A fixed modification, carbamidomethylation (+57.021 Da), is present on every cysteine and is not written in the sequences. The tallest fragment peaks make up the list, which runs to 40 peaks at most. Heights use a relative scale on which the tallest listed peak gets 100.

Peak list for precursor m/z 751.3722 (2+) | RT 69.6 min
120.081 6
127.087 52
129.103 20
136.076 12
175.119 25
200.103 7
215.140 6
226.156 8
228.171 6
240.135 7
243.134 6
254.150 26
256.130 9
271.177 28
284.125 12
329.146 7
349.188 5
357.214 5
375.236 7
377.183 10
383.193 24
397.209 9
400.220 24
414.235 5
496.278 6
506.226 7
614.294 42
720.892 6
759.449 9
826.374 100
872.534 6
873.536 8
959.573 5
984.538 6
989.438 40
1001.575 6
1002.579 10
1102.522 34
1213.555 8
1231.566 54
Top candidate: VK[Carbamyl]ELYPDYFER
Assignment confidence: highly likely
Elemental formula: C70H100N16O21
Mass error: +3.3 ppm
Intensity explained: 66%
Backbone bonds with an ion: 6 of 10
Observed mass: 1500.730 Da
Stretches of unproven order: V1-K2, P6-D7, Y8-E10
Marked peaks:
120.081 6 imm(F)
127.087 52 unknown
129.103 20 unknown
136.076 12 imm(Y)
175.119 25 y1
200.103 7 unknown
215.140 6 int EL-CO
226.156 8 unknown
228.171 6 unknown
240.135 7 unknown
243.134 6 int EL
254.150 26 b2-NH3
256.130 9 unknown
271.177 28 b2
284.125 12 unknown
329.146 7 unknown
349.188 5 unknown
357.214 5 unknown
375.236 7 unknown
377.183 10 unknown
383.193 24 b3-NH3
397.209 9 unknown
400.220 24 b3
414.235 5 int K[Carbamyl]EL
496.278 6 b4-NH3
506.226 7 unknown
614.294 42 y4
720.892 6 unknown
759.449 9 unknown
826.374 100 y6
872.534 6 unknown
873.536 8 unknown
959.573 5 unknown
984.538 6 unknown
989.438 40 y7
1001.575 6 unknown
1002.579 10 unknown
1102.522 34 y8
1213.555 8 y9-H2O
1231.566 54 y9

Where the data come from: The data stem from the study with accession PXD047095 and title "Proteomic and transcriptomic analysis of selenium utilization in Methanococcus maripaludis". The origin of the sample is Methanococcus maripaludis. Sample conditions: strain: JJ (DSM 2067); genome: CP026606; material: cells; medium: McSe medium. Proteolysis was carried out with trypsin. These are HCD spectra acquired on Q Exactive.